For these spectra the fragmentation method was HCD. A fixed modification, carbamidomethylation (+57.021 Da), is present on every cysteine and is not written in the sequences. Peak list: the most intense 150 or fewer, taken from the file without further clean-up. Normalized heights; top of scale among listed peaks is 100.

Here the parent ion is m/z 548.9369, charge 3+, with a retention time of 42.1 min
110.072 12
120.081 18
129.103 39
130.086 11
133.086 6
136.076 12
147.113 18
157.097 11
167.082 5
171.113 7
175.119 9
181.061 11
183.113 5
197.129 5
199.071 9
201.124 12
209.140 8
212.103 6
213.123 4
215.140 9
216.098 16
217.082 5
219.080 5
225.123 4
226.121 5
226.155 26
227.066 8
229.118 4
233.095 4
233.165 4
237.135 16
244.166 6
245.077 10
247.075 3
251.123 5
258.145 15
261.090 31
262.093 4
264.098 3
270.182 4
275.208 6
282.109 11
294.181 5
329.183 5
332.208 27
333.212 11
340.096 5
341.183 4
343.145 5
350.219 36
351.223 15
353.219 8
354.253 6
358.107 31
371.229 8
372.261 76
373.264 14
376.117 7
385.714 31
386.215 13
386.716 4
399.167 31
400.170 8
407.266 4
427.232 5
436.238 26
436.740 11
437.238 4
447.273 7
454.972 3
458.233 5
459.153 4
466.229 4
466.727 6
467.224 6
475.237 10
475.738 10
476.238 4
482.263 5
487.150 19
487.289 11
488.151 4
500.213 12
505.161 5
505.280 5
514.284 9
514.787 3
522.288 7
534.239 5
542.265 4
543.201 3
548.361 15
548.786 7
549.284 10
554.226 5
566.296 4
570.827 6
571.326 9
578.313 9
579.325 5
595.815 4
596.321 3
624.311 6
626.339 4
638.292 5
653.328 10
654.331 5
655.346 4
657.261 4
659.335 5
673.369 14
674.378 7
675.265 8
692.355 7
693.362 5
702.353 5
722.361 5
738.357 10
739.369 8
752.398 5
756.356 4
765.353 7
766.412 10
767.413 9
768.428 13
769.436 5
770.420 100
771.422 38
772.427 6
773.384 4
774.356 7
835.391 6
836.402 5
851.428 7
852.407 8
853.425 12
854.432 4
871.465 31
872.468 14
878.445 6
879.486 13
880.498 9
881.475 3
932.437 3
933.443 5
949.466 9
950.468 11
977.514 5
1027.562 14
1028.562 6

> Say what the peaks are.
147.113	y1+
275.208	y2+
372.261	y3+
487.289	y4+
673.369	y5+
770.420	y6+
385.714	y6++
871.465	y7+
436.238	y7++
1027.562	y9+
514.284	y9++
570.827	y10++
245.077	b2+
376.117	b3+
505.161	b4+
675.265	b6+
129.103	y1-H2O+
130.086	y1-NH3+
354.253	y3-H2O+
427.232	y7-H2O++
505.280	y9-H2O++
626.339	y11-H2O++
692.355	y12-NH3++
227.066	b2-H2O+
358.107	b3-H2O+
487.150	b4-H2O+
657.261	b6-H2O+
217.082	a2+
258.145	internal GVT
270.182	internal IGV
341.183	internal DPK
371.229	internal IGVT
399.167	internal PWD
500.213	internal TPWD
624.311	internal PWDPK
373.264	y3+ isotope
386.215	y6++ isotope
386.716	y6++ 2nd isotope
400.170	internal PWD isotope
436.740	y7++ isotope
437.238	y7++ 2nd isotope
488.151	b4-H2O+ isotope
514.787	y9++ isotope
674.378	y5+ isotope
771.422	y6+ isotope
772.427	y6+ 2nd isotope
872.468	y7+ isotope
1028.562	y9+ isotope

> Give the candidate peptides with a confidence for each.
Q(deam)DMEIGVTPWDPKK
Estimated confidence: high

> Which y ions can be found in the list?
y1, y2, y3, y4, y5, y6, y7, y9 and y10.

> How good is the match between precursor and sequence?
theoretical_mz=548.9361; error=+1.4 ppm.

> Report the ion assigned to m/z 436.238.
That peak, m/z 436.238, is y7++: the last 7 residues (TPWDPKK), charge 2+.